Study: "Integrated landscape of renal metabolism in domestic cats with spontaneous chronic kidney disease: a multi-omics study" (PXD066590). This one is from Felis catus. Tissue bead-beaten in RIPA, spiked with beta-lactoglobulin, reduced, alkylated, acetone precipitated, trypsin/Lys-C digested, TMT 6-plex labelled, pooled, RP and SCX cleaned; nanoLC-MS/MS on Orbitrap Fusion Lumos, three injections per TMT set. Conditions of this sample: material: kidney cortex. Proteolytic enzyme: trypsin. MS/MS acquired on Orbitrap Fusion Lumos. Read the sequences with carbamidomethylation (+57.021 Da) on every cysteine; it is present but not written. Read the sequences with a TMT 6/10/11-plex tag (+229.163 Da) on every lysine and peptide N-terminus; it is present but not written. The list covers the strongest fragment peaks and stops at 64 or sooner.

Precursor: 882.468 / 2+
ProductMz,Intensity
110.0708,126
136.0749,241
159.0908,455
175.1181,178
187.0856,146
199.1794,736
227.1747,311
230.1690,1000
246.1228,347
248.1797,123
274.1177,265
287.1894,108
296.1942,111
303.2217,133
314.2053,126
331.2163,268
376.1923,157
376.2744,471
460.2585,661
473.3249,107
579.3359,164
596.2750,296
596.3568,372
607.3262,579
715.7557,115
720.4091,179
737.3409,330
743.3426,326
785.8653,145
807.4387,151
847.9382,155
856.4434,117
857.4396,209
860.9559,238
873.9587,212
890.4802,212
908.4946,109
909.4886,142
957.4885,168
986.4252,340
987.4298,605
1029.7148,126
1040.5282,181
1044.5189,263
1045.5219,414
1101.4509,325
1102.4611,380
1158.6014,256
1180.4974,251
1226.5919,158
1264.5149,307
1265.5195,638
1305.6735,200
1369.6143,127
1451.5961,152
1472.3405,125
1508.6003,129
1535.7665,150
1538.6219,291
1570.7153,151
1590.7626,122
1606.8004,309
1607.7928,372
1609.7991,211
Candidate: TEFISTMEGYK
Posterior probability: 0.99
Modified residues: only the fixed ones
Formula: C74[13C]8H128N14[15N]2O24S
Bond coverage: 8 of 10
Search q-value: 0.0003
Taxon: Felis catus
Fragment assignments: {"Y immonium": 136.0749, "tag ion": 230.1690, "a1": 303.2217, "b1": 331.2163, "y1": 376.2744, "b2": 460.2585, "a3": 579.3359, "y3": 596.3568, "b3": 607.3262, "b4": 720.4091, "b5": 807.4387, "y5": 856.4434, "p-NH3++": 873.9587, "b6-H2O": 890.4802, "b6": 908.4946, "y6": 957.4885, "y7": 1044.5189}